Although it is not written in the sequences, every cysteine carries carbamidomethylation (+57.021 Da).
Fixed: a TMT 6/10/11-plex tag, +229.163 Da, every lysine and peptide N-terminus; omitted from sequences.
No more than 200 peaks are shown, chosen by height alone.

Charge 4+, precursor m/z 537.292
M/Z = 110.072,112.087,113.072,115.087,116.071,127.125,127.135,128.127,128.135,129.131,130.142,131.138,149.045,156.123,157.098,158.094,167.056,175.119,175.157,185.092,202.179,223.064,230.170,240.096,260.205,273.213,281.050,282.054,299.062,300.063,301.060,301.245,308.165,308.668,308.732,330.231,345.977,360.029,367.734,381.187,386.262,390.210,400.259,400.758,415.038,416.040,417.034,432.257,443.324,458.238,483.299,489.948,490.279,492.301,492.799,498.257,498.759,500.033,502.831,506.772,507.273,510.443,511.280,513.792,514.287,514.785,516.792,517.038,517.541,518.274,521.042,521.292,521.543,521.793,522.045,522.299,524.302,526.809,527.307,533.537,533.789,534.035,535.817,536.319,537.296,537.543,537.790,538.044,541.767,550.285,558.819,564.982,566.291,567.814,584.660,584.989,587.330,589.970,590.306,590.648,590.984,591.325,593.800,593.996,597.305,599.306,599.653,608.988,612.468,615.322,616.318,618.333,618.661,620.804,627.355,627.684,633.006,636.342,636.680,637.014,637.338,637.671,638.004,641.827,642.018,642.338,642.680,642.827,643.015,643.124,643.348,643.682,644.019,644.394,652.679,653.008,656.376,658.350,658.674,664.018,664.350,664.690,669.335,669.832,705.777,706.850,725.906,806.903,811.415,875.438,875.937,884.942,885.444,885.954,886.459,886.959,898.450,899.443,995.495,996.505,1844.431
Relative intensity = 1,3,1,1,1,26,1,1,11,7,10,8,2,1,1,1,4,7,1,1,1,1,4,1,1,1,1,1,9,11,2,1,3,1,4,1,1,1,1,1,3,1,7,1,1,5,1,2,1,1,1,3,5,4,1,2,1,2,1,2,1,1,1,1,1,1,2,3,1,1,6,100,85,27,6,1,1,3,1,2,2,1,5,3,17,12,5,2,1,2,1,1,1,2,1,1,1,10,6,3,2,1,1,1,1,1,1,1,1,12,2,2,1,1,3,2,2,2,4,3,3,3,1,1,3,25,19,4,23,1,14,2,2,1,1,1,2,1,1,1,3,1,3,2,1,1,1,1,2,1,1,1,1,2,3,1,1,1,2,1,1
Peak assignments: y1 +R at 175.12, y3 +SQ at 390.21, y4 +Q at 518.27, y5 +P at 615.32, y5^2 at 308.17, y8^2 +SGR at 458.24, y9^2 +P at 506.77, y10^2 +S at 550.29, y11^2 +S at 593.80, y12^2 +P at 642.34, y13^2 +E at 706.85, y14^3 +K at 590.65, b2^2 +M[Oxidation]K at 367.73, b3^2 +E at 432.26, b5^2 +PS at 524.30, b6^2 +S at 567.81, b10^3 at 511.28, y1-17 at 158.09, y5-18 at 597.31, y7-17 at 811.42, y8-17 at 898.45, y9-17 at 995.50, y9-17^2 at 498.26, y10-17^2 at 541.77, b6-18^2 at 558.82, p-64^4 at 521.29, p^4 at 537.30, imm. R-17 at 112.09, whole tag at 230.17, reporter ion at 127.13, reporter ion at 127.14, reporter ion at 128.13, reporter ion at 128.14, reporter ion at 129.13, reporter ion at 130.14, reporter ion at 131.14, y5^2+i at 308.67, y9-17^2+i at 498.76, y9^2+i at 507.27, p-64^4+i at 521.54, p-64^4+2i at 521.79, p-64^4+3i at 522.05, p^4+i at 537.54, p^4+2i at 537.79, p^4+3i at 538.04, y14^3+i at 590.98, y9-17+i at 996.51
Candidate: M[Oxidation]KEPSSPSGRPQSQR, confident, 99%
Formula: C83[13C]8H154N26[15N]2O29S; Calculated monoisotopic mass: 2145.1366 Da; Matched intensity: 59%; Bonds covered: 11 of 14; Species: Gallus gallus; Residues whose order the peaks leave open: S8-R10, S13-Q14

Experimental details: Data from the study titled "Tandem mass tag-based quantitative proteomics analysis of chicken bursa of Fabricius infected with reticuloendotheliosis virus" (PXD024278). The sample originates from Gallus gallus. Experimental condition: strain: specific-pathogen-free chicken; material: bursa of Fabricius; fraction: 5. The peptides come from proteins digested with trypsin. Instrument: Q Exactive Plus; fragmentation: HCD.